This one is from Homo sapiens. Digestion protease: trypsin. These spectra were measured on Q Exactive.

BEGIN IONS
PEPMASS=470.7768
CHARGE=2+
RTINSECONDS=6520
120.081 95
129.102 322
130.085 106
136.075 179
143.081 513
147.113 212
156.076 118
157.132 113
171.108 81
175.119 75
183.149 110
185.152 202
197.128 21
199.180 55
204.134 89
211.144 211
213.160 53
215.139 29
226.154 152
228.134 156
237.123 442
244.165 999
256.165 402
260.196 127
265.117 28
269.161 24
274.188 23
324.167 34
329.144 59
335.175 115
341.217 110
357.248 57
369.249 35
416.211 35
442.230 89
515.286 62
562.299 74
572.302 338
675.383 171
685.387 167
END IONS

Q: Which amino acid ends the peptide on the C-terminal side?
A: K (lysine).

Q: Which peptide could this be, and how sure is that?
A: (carb)-VLLGVGDPK
Estimated confidence: 0.90

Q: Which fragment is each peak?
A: y1-H2O 129.102 | y1-NH3 130.085 | b1 143.081 | y1 147.113 | y2-H2O 226.154 | y2 244.165 | b2 256.165 | internal GVGD 329.144 | b3 369.249 | y4 416.211 | y5 515.286 | y6 572.302 | y7 685.387

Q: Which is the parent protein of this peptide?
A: Nucleolar protein 56 (NOP56, O00567), residues 91 to 99.

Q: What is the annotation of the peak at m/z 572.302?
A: That's y6 at m/z 572.302, in other words the last 6 residues (GVGDPK), charge 1+.